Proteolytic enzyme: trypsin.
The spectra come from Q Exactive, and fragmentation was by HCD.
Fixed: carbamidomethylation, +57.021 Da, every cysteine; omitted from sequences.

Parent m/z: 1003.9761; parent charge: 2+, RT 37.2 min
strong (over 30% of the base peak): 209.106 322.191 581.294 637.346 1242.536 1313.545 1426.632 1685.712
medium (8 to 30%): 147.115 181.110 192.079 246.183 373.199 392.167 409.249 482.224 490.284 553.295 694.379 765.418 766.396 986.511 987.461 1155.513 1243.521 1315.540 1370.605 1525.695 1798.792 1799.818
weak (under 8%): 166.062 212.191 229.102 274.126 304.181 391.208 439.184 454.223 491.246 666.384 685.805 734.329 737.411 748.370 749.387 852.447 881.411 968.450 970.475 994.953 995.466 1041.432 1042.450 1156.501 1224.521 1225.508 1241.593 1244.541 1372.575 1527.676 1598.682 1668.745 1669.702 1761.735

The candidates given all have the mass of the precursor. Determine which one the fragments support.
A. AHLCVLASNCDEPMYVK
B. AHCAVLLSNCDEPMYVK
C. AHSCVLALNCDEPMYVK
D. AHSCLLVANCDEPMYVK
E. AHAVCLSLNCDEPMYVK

Best fit: A
In terms of matched b and y ions, the counts are 26 for A, 18 for B, 16 for C, 16 for D and 16 for E.

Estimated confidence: 99%
Interpreted peaks: 147.115: y(1); 181.110: a(2); 209.106: b(2); 229.102: PM internal; 246.183: y(2); 274.126: LC internal; 304.181: b(3)-H2O; 322.191: b(3); 392.167: PMY internal; 409.249: y(3); 482.224: b(4); 553.295: a(5); 581.294: b(5); 637.346: y(5); 666.384: a(6); 685.805: b(12)^2+; 694.379: b(6); 734.329: b(13)^2+; 748.370: y(6)-H2O; 765.418: b(7); 766.396: y(6); 852.447: b(8); 881.411: y(7); 968.450: y(16)^2+; 994.953: p-H2O^2+; 995.466: p-NH3^2+; 1041.432: y(8); 1155.513: y(9); 1224.521: b(11)-NH3; 1225.508: y(10)-NH3; 1242.536: y(10); 1313.545: y(11); 1370.605: b(12); 1426.632: y(12); 1525.695: y(13); 1598.682: b(14); 1668.745: y(14)-NH3; 1685.712: y(14); 1761.735: b(15); 1798.792: y(15)